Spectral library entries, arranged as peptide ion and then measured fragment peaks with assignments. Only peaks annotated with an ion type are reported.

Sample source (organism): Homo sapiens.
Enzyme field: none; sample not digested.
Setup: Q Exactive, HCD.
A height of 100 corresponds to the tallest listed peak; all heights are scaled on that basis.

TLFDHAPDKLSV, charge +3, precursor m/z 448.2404
<peaks>
187.145 : 100 "a2+"
197.130 : 4 "b2-H2O+"
205.120 : 15 "y2+"
215.141 : 16 "b2+"
341.184 : 7 "internal PDK"
400.164 : 19 "internal FDH"
433.742 : 12 "y8++"
454.269 : 9 "internal PDKL"
471.201 : 13 "internal FDHA"
491.257 : 4 "y9++"
555.788 : 4 "y10-H2O++"
564.791 : 21 "y10++"
621.336 : 6 "y11++"
658.381 : 21 "y6+"
729.419 : 10 "y7+"
</peaks>
Confidence: 99%